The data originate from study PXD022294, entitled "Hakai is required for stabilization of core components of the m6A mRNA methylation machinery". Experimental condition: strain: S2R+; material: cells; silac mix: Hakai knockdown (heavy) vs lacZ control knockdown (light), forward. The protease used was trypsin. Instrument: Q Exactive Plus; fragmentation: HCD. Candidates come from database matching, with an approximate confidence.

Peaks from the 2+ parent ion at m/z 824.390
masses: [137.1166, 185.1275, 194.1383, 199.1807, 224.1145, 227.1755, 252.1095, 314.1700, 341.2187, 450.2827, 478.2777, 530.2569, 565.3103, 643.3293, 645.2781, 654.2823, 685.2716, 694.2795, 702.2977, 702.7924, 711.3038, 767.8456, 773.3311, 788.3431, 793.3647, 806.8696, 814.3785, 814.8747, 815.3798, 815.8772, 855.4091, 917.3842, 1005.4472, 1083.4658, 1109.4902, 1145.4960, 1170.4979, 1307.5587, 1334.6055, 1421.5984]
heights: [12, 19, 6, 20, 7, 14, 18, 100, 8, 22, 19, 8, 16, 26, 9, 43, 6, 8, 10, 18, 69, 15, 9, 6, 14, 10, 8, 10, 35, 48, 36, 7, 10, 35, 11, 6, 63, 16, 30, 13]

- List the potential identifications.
  IINHSC[Nethylmaleimide]PDTIDER[Label:13C(6)15N(4)]
Match probability: 99%

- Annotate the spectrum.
  185.1275: y1; 314.1700: y2; 643.3293: y5; 855.4091: y7; 1083.4658: y8; 1170.4979: y9; 1307.5587: y10; 654.2823: y10²⁺; 1421.5984: y11; 711.3038: y11²⁺; 767.8456: y12²⁺; 227.1755: b2; 341.2187: b3; 478.2777: b4; 565.3103: b5; 793.3647: b6; 1005.4472: b8; 1334.6055: b11; 645.2781: y10-H2O²⁺; 702.2977: y11-H2O²⁺; 702.7924: y11-NH3²⁺; 199.1807: a2; 450.2827: a4; 815.3798: precursor-H2O²⁺; 815.8772: precursor-NH3²⁺; 224.1145: int(NH-CO); 252.1095: int(NH)

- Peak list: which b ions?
  b2, b3, b4, b5, b6, b8 and b11.